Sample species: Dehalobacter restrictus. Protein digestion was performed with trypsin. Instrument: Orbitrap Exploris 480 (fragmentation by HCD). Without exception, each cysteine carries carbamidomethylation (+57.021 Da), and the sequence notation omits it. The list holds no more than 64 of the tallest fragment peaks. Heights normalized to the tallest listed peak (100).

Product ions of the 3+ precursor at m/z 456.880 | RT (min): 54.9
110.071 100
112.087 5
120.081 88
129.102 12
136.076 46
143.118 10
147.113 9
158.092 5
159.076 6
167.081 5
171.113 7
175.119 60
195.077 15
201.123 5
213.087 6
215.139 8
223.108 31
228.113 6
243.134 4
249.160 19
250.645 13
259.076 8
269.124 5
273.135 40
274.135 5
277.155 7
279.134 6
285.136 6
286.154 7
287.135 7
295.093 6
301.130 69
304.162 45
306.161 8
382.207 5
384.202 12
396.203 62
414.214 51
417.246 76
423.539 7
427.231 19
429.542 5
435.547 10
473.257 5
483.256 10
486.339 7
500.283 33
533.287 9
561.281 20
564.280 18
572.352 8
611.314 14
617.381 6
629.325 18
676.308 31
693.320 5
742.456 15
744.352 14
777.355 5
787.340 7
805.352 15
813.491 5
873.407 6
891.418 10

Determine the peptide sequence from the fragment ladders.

A neutral mass of 1367.618 Da follows from the precursor at m/z 456.880 with charge 3+.

Series: y; read from: C-terminus; start: water plus a proton (19.018):
y1 175.119: +156.101 = R
y2 304.162: +129.043 = E
y3 417.246: +113.084 = L/I
y4 564.280: +147.034 = M(+15.99)
y5 693.320: +129.040 = E
Last y ion to whole peptide (MH+): 675.31 = an unread stretch

From the N-terminus, the b series, with one proton (1.007) as its origin:
b2 301.130: +300.123 = tentatively H + Y, or N + W, order unknown
b3 414.214: +113.084 = L/I
b4 561.281: +147.067 = F
b5 676.308: +115.027 = D
b6 805.352: +129.044 = E

What the steps support is <gap 300.123>LFDEM(+15.99)LER; they leave the rest open. L is written for L/I.

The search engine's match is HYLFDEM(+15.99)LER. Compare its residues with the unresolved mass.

300.123 = HY (calculated 300.122)
The whole peptide comes to 1367.618 Da, against 1367.618 measured.

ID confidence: 99%
Matched peaks: 110.071 [imm(H)], 112.087 [imm(R-NH3)], 120.081 [imm(F)], 136.076 [imm(Y)], 158.092 [y1-NH3], 175.119 [y1], 215.139 [int(LE-CO)], 243.134 [int(LE)], 249.160 [int(YL-CO)], 273.135 [a2], 277.155 [int(YL)], 286.154 [y2-H2O], 287.135 [y2-NH3], 301.130 [b2], 304.162 [y2], 396.203 [b3-H2O], 414.214 [b3], 417.246 [y3], 435.547 [p-CH4SO³⁺], 500.283 [y4-CH4SO], 533.287 [a4], 561.281 [b4], 564.280 [y4], 629.325 [y5-CH4SO], 676.308 [b5], 693.320 [y5], 744.352 [y6-CH4SO], 777.355 [a6], 787.340 [b6-H2O], 805.352 [b6], 891.418 [y7-CH4SO]